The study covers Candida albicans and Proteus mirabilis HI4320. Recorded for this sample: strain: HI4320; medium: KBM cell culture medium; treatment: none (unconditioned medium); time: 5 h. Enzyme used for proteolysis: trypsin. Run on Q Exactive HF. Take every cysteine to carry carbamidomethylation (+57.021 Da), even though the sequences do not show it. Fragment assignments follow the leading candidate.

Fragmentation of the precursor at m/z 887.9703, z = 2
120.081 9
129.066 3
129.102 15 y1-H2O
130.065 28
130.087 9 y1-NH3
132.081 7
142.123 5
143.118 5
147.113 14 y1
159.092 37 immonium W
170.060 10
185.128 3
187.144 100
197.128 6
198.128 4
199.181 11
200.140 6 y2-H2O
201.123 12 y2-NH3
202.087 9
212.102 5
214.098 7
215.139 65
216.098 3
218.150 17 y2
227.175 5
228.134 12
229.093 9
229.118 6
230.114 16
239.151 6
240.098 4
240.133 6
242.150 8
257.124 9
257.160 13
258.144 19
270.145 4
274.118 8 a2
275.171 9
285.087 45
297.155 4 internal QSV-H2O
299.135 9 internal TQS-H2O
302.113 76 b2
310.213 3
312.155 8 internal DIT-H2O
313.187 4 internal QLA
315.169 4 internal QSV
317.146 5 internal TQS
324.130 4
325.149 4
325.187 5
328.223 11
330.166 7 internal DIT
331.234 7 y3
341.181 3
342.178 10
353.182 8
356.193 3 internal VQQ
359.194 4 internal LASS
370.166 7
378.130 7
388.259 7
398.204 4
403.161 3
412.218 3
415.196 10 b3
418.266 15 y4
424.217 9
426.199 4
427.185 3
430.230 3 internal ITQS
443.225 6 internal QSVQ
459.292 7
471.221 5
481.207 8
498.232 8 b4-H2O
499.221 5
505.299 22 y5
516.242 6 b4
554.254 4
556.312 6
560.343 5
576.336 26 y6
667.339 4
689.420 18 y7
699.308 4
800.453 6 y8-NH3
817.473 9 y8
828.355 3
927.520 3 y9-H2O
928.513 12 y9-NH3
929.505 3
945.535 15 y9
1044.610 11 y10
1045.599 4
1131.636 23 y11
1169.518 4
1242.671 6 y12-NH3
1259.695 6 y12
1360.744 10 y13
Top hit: WDITQSVQQLASSLAK (near certain, 99%)
Calculated monoisotopic mass: 1773.9261 Da; Share of listed intensity explained: 43%; Bond coverage: 14 of 15; Protein's organism: Proteus mirabilis; Measured neutral mass: 1773.926 Da; Order not shown by the fragments: W1-D2